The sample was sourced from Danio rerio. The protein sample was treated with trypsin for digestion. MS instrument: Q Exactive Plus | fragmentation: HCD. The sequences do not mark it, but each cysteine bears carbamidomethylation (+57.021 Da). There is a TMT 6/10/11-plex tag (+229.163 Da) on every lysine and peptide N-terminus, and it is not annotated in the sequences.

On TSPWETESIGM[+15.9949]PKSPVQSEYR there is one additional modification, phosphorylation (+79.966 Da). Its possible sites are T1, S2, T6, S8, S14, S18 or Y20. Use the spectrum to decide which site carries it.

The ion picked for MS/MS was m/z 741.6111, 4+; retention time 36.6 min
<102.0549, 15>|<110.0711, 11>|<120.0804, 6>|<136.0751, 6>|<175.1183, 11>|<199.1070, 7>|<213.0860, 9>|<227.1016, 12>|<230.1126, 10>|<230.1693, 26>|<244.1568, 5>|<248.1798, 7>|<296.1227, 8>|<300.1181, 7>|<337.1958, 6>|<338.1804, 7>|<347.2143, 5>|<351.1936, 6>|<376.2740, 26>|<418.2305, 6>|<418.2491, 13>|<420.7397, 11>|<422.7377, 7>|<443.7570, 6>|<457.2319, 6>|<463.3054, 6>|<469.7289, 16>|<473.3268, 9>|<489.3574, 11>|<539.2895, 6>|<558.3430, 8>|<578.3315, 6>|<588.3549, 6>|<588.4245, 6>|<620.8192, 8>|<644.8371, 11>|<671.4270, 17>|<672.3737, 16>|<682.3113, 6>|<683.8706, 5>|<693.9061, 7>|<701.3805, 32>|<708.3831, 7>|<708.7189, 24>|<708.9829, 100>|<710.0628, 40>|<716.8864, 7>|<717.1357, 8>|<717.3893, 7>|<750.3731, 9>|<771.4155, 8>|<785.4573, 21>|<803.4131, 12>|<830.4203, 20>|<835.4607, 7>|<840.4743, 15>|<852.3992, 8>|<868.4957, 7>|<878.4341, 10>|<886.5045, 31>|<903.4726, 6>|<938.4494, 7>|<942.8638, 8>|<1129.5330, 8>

Placement on S14 fits y5 at 682.3113 and y7 at 878.4341; placement on S18 does not. Checked against y10^2 at 750.3731 and y12^2 at 852.3992: S14 fits, no fit for S8. S14 accounts for y2 at 338.1804, y5 at 682.3113 and y7 at 878.4341, which Y20 cannot do. The modification sits at S14, so the peptide is TSPWETESIGM[+15.9949]PKS[+79.9663]PVQSEYR.

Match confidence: high
Annotated peaks: E immonium 102.0549 | Y immonium 136.0751 | y1 175.1183 | cleaved tag 230.1693 | y2 338.1804 | b2 418.2491 | y5 682.3113 | b4 701.3805 | y10^2 750.3731 | y12-H3PO4^2 803.4131 | b5 830.4203 | y12^2 852.3992 | y7 878.4341 | y14-H3PO4^2 903.4726 | b8-H2O 1129.5330